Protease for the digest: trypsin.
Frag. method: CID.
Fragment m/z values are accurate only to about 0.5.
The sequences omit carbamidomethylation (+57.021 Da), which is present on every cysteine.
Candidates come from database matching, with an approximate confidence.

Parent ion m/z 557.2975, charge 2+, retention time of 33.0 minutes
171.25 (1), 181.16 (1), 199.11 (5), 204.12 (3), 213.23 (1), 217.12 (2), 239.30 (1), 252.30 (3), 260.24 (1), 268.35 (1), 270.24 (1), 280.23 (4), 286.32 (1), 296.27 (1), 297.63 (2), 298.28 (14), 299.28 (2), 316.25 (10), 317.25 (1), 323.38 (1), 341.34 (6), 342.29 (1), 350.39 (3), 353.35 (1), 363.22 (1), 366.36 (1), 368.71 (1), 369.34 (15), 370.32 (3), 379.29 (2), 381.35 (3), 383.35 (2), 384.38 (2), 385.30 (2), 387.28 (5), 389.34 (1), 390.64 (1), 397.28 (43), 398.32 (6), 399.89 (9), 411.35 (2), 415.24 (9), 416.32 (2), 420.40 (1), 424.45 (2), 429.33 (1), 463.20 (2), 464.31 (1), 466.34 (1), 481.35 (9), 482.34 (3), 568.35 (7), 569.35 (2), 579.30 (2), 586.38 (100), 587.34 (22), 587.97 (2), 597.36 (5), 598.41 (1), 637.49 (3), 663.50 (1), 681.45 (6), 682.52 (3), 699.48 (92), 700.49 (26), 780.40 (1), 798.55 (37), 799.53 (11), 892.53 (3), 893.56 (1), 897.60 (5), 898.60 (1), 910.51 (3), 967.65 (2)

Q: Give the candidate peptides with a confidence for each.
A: ESVVISGTHGK
Est. probability: 99%

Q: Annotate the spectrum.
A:
204.12 y2+
341.34 y3+
586.38 y6+
699.48 y7+
350.39 y7++
798.55 y8+
399.89 y8++
897.60 y9+
316.25 b3+
415.24 b4+
910.51 b9+
481.35 y5-H2O+
568.35 y6-H2O+
681.45 y7-H2O+
199.11 b2-H2O+
298.28 b3-H2O+
397.28 b4-H2O+
597.36 b6-H2O+
892.53 b9-H2O+
387.28 a4+
416.32 b4+ isotope
587.34 y6+ isotope
598.41 b6-H2O+ isotope
700.49 y7+ isotope
799.53 y8+ isotope
893.56 b9-H2O+ isotope
898.60 y9+ isotope

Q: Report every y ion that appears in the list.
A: y2, y3, y6, y7, y8 and y9.

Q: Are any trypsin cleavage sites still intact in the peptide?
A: Zero.